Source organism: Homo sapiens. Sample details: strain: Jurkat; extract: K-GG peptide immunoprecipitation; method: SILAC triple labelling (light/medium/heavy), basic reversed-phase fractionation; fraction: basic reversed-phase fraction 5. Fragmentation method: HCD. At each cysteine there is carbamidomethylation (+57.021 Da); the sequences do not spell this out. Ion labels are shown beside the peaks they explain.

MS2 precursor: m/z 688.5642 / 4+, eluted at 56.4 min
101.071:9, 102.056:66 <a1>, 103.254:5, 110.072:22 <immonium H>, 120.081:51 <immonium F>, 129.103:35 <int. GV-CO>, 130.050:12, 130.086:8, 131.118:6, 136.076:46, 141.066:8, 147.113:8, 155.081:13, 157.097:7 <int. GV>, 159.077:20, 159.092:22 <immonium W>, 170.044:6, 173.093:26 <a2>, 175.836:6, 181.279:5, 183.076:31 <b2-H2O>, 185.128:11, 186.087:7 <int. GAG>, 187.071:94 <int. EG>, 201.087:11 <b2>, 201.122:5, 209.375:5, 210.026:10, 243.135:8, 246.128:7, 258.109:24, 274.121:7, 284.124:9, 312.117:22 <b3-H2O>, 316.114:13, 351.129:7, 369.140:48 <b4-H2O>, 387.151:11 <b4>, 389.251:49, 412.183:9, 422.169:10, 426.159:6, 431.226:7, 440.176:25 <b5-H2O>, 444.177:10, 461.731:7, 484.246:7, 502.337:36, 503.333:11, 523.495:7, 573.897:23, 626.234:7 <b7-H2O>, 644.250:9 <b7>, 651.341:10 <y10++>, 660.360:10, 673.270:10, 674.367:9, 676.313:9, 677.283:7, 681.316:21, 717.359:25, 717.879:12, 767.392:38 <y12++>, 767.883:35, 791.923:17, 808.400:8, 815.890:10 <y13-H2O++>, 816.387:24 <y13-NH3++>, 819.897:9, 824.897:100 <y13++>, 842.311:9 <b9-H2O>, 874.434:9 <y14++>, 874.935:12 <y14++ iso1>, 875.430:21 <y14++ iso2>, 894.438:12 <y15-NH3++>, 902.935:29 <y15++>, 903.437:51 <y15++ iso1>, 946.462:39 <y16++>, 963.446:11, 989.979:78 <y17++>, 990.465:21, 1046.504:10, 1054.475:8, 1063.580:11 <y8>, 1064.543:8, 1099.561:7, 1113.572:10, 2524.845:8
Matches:
1) EAEGAGEESSGVDTMTHN[+0.9840]NFWLKKI (confidence 0.45)
2) EAEGAGEESSGVDTMTHNN[+0.9840]FWLKKI (confidence 0.45)
These differ only in where the modification sits.
Source protein: Sorting nexin-4 (SNX4, O95219) | Position in protein: 34-58 | Organism: Homo sapiens | Observed mass: 2750.228 Da